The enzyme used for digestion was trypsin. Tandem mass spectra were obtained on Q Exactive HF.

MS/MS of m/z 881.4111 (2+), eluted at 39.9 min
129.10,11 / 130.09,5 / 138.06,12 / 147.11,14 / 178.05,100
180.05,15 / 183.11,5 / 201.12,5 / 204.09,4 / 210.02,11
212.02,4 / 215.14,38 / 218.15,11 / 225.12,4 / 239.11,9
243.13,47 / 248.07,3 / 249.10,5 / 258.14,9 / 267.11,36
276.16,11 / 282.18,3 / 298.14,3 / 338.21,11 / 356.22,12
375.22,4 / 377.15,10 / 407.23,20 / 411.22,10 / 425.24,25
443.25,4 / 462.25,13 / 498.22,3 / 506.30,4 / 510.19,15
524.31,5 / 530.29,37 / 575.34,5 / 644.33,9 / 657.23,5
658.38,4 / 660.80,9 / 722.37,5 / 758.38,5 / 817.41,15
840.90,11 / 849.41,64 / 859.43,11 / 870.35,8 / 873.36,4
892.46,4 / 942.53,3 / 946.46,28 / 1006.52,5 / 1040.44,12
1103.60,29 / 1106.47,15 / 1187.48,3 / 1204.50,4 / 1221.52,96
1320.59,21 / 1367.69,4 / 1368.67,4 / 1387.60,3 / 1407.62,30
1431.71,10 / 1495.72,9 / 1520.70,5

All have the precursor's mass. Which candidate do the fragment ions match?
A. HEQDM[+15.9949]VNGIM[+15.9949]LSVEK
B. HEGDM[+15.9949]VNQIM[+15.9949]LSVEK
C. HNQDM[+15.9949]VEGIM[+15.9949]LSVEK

A. Series b and y, matched ions: 15 for A, 11 for B and 11 for C.

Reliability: very high, 99%
Assignments:
y1	147.11
y2	276.16
y3	375.22
y4	462.25
y5	575.34
y6	722.37
y9	1006.52
y13	1495.72
b2	267.11
b4	510.19
b5	657.23
b7	870.35
b9	1040.44
b10	1187.48
b12	1387.60
y1-H2O	129.10
y1-NH3	130.09
y2-H2O	258.14
y9-CH4SO	942.53
y13-CH4SO	1431.71
b2-H2O	249.10
b3-H2O	377.15
a2	239.11
precursor-CH4SO^2+	849.41